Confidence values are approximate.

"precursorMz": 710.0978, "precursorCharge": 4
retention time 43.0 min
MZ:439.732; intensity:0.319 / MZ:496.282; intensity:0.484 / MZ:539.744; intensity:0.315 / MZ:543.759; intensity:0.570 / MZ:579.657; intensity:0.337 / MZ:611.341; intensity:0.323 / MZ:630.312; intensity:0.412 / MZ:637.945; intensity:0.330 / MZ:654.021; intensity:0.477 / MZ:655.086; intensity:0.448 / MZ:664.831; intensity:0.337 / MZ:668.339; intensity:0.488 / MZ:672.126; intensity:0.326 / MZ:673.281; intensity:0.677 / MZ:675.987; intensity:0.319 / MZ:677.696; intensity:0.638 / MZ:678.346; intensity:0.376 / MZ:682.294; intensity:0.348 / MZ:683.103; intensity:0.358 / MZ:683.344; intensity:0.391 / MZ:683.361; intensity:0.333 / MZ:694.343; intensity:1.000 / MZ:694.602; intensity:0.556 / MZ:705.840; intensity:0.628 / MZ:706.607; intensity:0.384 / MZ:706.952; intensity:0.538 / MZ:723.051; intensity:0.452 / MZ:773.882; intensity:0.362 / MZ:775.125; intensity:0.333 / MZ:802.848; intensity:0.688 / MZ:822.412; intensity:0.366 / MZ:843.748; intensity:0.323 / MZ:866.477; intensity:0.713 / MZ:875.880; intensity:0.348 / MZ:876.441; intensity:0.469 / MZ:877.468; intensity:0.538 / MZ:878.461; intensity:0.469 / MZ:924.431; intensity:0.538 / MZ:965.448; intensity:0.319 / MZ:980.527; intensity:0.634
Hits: no reliable match
Precursor neutral mass: 2836.362 Da

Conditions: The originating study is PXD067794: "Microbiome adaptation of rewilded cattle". Sample: Bos taurus. Sample conditions: material: feces; setting: rewilded free-ranging herd, forest and coastal foraging; extract: microbial cell protein, in-gel tryptic digest. Digested with trypsin. Instrument | timsTOF Pro.